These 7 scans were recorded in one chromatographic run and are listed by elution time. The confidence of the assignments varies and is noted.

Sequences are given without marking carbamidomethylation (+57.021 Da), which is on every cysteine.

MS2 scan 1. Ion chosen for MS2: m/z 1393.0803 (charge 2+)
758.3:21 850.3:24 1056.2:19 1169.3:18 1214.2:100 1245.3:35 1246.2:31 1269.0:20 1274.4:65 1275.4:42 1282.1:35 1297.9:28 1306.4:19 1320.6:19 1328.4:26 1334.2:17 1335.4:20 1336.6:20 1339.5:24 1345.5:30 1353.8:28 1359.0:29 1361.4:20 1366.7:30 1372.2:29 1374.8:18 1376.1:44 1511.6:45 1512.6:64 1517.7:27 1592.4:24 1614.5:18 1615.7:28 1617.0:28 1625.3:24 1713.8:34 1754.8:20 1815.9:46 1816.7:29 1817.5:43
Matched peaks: 758.3 (b7), 1214.2 (y22^2), 1274.4 (y11), 1275.4 (y11 iso1), 1511.6 (b14), 1517.7 (y13), 1614.5 (y14), 1815.9 (y16), 1816.7 (y16 iso1)
Candidate peptides: {"KDDAAWAPDSNPQDNHSEESDDVSR": "fairly confident, 90%"}
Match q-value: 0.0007
Order not shown by the fragments: K1-D3, A4-A7, P8-D9, S10-N11, Q13-D14, N15-R25

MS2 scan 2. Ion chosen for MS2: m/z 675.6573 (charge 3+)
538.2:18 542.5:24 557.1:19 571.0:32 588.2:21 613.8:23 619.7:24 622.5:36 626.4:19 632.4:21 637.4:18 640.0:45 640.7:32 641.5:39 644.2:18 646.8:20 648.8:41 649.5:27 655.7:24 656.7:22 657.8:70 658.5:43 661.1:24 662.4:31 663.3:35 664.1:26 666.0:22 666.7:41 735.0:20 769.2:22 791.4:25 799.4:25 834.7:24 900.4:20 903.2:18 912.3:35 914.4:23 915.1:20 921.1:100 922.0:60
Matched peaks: 538.2 (y4), 622.5 (y10^2), 735.0 (y12^2), 791.4 (y13^2), 799.4 (y6), 914.4 (y7), 921.1 (y16^2)
Candidate peptides: {"ALGDSLKPETVDTCESFR": "confident, 99%"}
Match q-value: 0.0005
Order not shown by the fragments: A1-L2, G3-S5, K7-P8, E9-V11, T13-C14, E15-R18

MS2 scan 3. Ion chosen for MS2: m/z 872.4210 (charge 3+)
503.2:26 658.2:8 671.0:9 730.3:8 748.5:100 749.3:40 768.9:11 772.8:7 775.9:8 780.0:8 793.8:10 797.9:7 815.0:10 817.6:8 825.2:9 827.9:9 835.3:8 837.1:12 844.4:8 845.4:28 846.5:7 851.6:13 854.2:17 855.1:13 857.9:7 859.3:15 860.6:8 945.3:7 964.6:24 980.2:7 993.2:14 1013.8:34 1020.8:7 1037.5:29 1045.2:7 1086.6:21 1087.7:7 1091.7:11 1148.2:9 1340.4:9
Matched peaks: 503.2 (y4), 671.0 (b11^2), 730.3 (y6), 768.9 (b13-H2O^2), 835.3 (b14^2), 859.3 (y7), 993.2 (b17^2), 1148.2 (b20-H2O^2), 1340.4 (b11)
Candidate peptides: {"LAYQETYDENLTLDSEVQSLQR": "tentative, 60%"}

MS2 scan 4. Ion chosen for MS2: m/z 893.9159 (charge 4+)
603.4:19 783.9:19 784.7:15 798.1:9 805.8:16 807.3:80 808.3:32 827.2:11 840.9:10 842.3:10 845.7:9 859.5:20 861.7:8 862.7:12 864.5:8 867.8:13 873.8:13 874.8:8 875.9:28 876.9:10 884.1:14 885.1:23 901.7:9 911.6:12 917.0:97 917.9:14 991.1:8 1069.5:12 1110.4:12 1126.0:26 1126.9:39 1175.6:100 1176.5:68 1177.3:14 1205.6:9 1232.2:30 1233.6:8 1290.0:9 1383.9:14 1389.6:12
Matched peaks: 807.3 (y7), 808.3 (y7 iso1), 917.0 (y16-H2O^2 or b23-H2O^3), 1069.5 (b17^2), 1110.4 (y10), 1126.0 (b18^2), 1175.6 (b19^2), 1205.6 (y11-H2O), 1232.2 (b20^2), 1290.0 (b21^2), 1383.9 (b23^2)
Candidate peptides: {"TCVRLEEISDEDQFHDYLVLDTSPDYVTGR": "tentative, 60%"}

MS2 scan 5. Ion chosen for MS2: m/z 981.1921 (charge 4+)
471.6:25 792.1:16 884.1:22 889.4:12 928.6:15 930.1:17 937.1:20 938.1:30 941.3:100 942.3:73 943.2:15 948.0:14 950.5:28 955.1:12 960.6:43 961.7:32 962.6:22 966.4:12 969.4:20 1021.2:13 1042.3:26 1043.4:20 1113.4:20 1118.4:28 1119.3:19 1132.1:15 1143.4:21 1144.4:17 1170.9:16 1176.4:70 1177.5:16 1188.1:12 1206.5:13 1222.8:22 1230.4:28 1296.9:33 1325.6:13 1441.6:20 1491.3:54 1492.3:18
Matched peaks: 937.1 (b27^3), 941.3 (y9), 942.3 (y9 iso1), 960.6 (b28^3), 969.4 (y27^3), 1042.3 (y10), 1043.4 (y10 iso1), 1113.4 (y11), 1230.4 (b36^3), 1296.9 (b25^2), 1325.6 (b26^2), 1491.3 (b29^2)
Candidate peptides: {"DACQGDSGGPAVHEDKLLGMVSFGYGCATPGSFGVYSK": "tentative, 60%"}

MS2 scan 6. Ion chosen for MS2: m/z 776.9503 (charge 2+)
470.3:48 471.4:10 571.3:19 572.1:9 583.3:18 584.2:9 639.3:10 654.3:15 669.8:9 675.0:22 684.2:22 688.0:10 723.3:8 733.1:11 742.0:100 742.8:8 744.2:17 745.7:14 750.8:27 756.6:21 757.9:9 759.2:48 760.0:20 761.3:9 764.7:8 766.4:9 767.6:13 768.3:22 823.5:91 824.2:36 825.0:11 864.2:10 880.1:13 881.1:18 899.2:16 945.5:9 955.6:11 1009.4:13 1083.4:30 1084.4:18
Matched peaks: 470.3 (y4), 471.4 (y4 iso1), 583.3 (y5), 584.2 (y5 iso1), 654.3 (y6), 767.6 (y7), 899.2 (b8), 1009.4 (y9), 1083.4 (b10), 1084.4 (b10 iso1)
Candidate peptides: {"NSQDVELLALPLLK": "fairly confident, 90%"}
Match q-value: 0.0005
Order not shown by the fragments: N1-V5, E6-L7, P11-K14

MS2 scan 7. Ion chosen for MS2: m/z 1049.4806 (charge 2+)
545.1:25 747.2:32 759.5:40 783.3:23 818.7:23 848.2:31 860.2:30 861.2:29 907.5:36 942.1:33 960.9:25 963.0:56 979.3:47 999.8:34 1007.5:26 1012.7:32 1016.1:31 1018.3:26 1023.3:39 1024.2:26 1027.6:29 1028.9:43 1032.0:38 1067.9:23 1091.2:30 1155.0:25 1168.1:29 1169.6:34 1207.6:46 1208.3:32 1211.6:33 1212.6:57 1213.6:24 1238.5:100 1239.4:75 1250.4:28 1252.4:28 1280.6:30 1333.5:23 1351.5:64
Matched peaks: 747.2 (b6), 860.2 (b7), 999.8 (y15^2), 1007.5 (b8), 1091.2 (y8), 1238.5 (y9), 1239.4 (y9 iso1), 1333.5 (y10-H2O), 1351.5 (y10)
Candidate peptides: {"VWFADQLFDEDFQFYK": "fairly confident, 90%"}
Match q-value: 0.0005
Order not shown by the fragments: W2-Q6, D9-K16

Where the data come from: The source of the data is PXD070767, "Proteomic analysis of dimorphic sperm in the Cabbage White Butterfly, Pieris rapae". Sample organism: Pieris rapae rapae. The study characterizes the sperm proteome of the Cabbage White butterfly, comparing fertilizing eupyrene sperm with anucleate apyrene sperm. Sperm morphs were separated by panning from wild-caught adult males, pooled three males per biological replicate (six per morph), and analyzed label-free with technical replicates. Sperm from ejaculatory duct separated by panning in PBS with protease inhibitor, pelleted; tryptic peptides on 50 cm PepMap C18, 240 min gradient, Orbitrap Fusion Lumos DDA positive mode, CID MS2; label-free quantification in Proteome Discoverer 2.4. Sample details: health: wild-caught adult male. The proteins were cleaved with trypsin. The measurements used Orbitrap Fusion Lumos as the mass spectrometer and CID for fragmentation. Low-resolution MS/MS; allow 0.5 m/z on fragment masses.